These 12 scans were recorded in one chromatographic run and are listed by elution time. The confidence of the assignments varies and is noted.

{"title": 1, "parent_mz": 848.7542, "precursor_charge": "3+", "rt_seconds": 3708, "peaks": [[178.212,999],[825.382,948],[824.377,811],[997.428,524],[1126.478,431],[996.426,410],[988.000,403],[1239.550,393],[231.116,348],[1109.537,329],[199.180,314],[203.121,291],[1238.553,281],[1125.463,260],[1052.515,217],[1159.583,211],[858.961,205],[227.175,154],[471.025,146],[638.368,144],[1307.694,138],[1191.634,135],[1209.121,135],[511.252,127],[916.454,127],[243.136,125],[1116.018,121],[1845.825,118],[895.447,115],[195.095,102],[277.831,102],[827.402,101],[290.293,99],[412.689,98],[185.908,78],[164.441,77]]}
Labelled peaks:
y4: 511.25
y7 +PSE: 824.38
y7^2: 412.69
y9 +GD: 996.43
y10 +E: 1125.46
y11 +L: 1238.55
b2 +II: 227.18
a2: 199.18
y11 iso1: 1239.55
Interpretation: IITK(+114.04)GTQTYSVLEGDPSENYSK (confidence 90%)

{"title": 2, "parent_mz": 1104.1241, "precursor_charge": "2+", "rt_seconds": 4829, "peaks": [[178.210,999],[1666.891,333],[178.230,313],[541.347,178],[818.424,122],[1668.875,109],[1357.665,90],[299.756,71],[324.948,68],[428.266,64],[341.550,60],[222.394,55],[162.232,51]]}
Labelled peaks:
y15: 1666.89
b3 +K(+114.04)GK: 428.27
b4 +L: 541.35
Interpretation: K(+114.04)GKLPIVNEDDELVAIIAR (confidence 45%); else KGK(+114.04)LPIVNEDDELVAIIAR (confidence 15%)

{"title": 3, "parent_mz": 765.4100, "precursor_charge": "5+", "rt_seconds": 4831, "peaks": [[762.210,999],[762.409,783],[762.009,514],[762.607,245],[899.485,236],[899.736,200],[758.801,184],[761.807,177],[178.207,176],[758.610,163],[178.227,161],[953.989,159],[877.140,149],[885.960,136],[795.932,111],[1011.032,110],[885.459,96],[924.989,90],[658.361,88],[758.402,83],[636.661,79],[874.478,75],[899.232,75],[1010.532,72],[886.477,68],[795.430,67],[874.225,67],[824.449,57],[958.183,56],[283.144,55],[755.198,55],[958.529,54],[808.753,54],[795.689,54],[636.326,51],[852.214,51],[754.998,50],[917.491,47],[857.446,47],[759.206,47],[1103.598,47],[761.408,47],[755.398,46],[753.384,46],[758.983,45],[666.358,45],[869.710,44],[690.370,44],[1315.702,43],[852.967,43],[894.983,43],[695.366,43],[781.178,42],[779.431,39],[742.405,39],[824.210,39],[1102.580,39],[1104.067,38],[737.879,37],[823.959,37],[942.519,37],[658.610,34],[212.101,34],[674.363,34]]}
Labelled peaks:
y5: 666.36
y14^2: 885.46
y15^2 +H: 953.99
y15^3: 636.33
y16^2 +I: 1010.53
y22^3: 877.14
y6-NH3: 762.41
b2-H2O: 212.10
precursor-H2O^5: 761.81
precursor-NH3^5: 762.01
y15^3 iso1: 636.66
precursor-NH3^5 iso1: 762.21
y14^2 iso1: 885.96
y16^2 iso1: 1011.03
Interpretation: QTTSNLGHLNKPSIQALIHGLNRHYYSITINYR (confidence 60%)

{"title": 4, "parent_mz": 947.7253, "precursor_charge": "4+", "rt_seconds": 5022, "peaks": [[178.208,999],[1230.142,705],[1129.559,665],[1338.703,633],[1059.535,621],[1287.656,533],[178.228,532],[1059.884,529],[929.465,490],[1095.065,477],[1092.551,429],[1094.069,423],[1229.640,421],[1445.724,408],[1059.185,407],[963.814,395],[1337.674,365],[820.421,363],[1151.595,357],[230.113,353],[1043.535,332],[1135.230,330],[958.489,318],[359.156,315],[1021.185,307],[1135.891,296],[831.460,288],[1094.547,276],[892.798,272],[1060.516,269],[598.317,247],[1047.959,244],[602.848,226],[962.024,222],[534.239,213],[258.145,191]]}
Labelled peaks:
y9^2: 602.85
y14^2: 962.02
y15^2 +Y: 1043.54
y16^2 +T: 1094.07
y19^2 +GTL: 1229.64
y21^2 +TD: 1337.67
y23^3 +SQ: 963.81
b3 +GVT: 258.15
y19^2 iso1: 1230.14
Interpretation: GVTQEVDGLSQTDGTLTYFDK(+114.04)VDKNREELFLR (confidence 75%); else GVTQEVDGLSQTDGTLTYFDKVDK(+114.04)NREELFLR (confidence 10%)

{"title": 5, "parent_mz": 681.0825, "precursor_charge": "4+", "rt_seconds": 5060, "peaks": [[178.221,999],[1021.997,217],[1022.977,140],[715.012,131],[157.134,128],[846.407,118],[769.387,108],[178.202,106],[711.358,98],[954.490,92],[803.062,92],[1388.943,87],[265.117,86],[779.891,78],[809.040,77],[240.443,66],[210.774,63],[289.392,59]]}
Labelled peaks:
y14^2: 711.36
y15^2 +H: 779.89
y19^2: 1022.00
y23^3: 846.41
a2: 157.13
Interpretation: AIMTYVSSFYHAFSGAQKAETAANR (confidence 60%)

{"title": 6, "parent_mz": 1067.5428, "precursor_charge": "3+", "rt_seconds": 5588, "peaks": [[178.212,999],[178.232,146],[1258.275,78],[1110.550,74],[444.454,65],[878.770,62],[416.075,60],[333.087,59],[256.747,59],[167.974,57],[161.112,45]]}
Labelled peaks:
b9: 1110.55
Interpretation: HAVNGFLK(+114.04)ENKDNDKLIGVHC(+57.02)THGLNR (confidence 20%); else HAVNGFLKENKDNDK(+114.04)LIGVHC(+57.02)THGLNR (confidence 20%); else HAVNGFLKENK(+114.04)DNDKLIGVHC(+57.02)THGLNR (confidence 20%)

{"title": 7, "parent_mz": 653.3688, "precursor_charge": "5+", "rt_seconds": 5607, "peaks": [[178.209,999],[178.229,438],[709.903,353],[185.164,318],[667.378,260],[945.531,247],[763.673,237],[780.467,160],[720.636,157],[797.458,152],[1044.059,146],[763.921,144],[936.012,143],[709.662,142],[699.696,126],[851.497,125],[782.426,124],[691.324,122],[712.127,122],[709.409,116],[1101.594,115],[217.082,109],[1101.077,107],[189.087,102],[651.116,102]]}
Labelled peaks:
y6: 667.38
y7 +I: 780.47
y8 +A: 851.50
y26^3: 945.53
a2: 185.16
Interpretation: VLSEPNPRPVFGIC(+57.02)LGHQLLALAIGAKTYK (confidence 60%)

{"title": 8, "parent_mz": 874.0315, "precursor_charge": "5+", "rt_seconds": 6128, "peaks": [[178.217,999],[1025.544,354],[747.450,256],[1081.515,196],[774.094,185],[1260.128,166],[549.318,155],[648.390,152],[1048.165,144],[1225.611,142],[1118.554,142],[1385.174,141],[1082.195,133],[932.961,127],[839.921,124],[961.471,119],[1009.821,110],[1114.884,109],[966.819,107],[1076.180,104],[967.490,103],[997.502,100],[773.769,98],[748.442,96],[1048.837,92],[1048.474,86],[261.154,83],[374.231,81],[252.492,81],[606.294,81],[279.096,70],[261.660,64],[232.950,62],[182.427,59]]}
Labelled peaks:
y2 +NK: 261.15
y14^2: 839.92
y15^2 +W: 932.96
y20^2: 1260.13
y22^2 +SY: 1385.17
y23^3 +E: 966.82
y26^3 +TDQ: 1081.52
b6: 549.32
b7 +V: 648.39
b8 +V: 747.45
b8^2: 374.23
b10 +YD: 1025.54
Interpretation: GAHGIIVVYDVTDQESYANVK(+114.04)QWLQEIDRYASENVNK (confidence 90%)

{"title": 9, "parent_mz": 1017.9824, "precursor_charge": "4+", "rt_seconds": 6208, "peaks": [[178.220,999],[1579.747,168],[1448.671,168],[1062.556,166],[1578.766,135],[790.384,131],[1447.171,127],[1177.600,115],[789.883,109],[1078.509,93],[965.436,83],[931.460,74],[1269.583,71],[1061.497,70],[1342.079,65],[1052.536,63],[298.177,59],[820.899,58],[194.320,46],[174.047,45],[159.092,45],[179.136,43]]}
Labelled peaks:
y7: 1062.56
y12: 1578.77
y12^2: 789.88
y20^2: 1269.58
b9: 931.46
b11 +FV: 1177.60
b10-NH3: 1061.50
PIS internal: 298.18
imm(W): 159.09
y12^2 iso1: 790.38
Interpretation: IGYNPDTVAFVPISGWNGDNMLEPSANM(+15.99)PWFK(+114.04)GWK (confidence 55%)

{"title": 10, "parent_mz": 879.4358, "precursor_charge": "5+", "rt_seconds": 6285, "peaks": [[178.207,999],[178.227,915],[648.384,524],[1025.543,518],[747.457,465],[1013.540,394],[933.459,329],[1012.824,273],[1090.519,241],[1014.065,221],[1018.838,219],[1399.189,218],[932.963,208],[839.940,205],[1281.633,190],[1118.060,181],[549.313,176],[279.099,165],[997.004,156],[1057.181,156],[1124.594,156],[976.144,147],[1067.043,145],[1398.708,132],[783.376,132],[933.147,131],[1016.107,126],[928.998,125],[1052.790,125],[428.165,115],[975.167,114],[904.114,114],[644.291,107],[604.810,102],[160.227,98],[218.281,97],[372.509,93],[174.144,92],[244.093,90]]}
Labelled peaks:
y13^2: 783.38
y14^2 +L: 839.94
y15^2 +W: 932.96
y16^2 +Q: 997.00
y17^2 +K(+114.04): 1118.06
y20^2 +NNV: 1281.63
y22^2 +SF: 1398.71
y26^3: 1090.52
b6: 549.31
b7 +V: 648.38
b8 +V: 747.46
b10 +YD: 1025.54
b11 +V: 1124.59
y15^2 iso1: 933.46
Interpretation: GAHGIIVVYDVTDQESFNNVK(+114.04)QWLQEIDRYASENVNK (confidence 90%)

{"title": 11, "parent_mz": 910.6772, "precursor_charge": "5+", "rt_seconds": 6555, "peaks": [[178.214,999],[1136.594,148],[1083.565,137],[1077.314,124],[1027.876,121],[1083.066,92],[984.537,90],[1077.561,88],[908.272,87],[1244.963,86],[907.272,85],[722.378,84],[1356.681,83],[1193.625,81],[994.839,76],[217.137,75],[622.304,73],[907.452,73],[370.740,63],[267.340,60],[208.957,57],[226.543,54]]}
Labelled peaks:
y19^2: 1083.07
y19^3: 722.38
b11^2: 622.30
b12 +L: 1356.68
b20^2: 1136.59
a2: 217.14
precursor-NH3^5: 907.27
y19^2 iso1: 1083.57
Interpretation: MLAEDELRDAVLLVFANKQDLPNAMNAAEITDK(+114.04)LGLHSLR (confidence 60%)

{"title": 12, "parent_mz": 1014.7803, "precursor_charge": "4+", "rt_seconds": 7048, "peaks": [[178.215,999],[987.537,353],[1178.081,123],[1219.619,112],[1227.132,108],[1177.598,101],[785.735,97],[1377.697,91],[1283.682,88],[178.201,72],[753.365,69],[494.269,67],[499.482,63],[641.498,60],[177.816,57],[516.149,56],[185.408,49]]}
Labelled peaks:
y9: 987.54
y9^2: 494.27
y11 +TM: 1219.62
y13 +SA: 1377.70
b19^2: 1177.60
b20^2 +V: 1227.13
b21^2 +L: 1283.68
Interpretation: GFK(+114.04)DQIYDIFQKLNSNTQVVLLSATMPSDVLEVTK (confidence 40%); else GFKDQIYDIFQK(+114.04)LNSNTQVVLLSATMPSDVLEVTK (confidence 20%)

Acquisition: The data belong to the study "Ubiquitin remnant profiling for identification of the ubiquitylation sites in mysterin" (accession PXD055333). Taxonomy: Homo sapiens. Experimental condition: strain: HEK293T; material: cells; genotype: mysterin RING finger and RZ finger mutant (H4014N/H4509A) overexpression; extract: K-ε-GG ubiquitin remnant peptide enrichment. Digestion of the proteins employed trypsin. Setup: Orbitrap Fusion Lumos, HCD.